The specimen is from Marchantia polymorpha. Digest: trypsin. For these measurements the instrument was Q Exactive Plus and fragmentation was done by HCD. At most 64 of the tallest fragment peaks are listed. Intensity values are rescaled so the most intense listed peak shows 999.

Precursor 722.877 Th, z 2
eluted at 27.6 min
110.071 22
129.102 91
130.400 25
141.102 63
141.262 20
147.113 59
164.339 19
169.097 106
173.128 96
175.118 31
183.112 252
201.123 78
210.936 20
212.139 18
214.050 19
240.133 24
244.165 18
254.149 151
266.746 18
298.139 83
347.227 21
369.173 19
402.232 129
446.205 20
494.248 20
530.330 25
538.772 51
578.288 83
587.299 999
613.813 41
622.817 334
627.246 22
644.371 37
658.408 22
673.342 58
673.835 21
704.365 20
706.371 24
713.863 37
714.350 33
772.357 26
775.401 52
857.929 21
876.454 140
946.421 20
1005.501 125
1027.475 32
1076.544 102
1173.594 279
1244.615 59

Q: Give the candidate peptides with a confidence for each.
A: VTAPAETMNKPSAK
How sure: 99%

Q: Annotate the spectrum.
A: 129.102 (y1-H2O), 141.102 (int(AP-CO)), 147.113 (y1), 169.097 (int(AP)), 173.128 (a2), 183.112 (b2-H2O), 201.123 (b2), 240.133 (int(APA)), 244.165 (a3), 254.149 (b3-H2O), 298.139 (int(PAE)), 369.173 (int(APAE)), 402.232 (y4), 494.248 (y9-H2O^2+), 530.330 (y5), 538.772 (y10^2+), 578.288 (y11-H2O^2+), 587.299 (y11^2+), 613.813 (y12-H2O^2+), 622.817 (y12^2+), 644.371 (y6), 673.342 (y13^2+), 713.863 (parent-H2O^2+), 714.350 (parent-NH3^2+), 775.401 (y7), 876.454 (y8), 1005.501 (y9), 1076.544 (y10), 1173.594 (y11), 1244.615 (y12)

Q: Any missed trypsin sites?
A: None.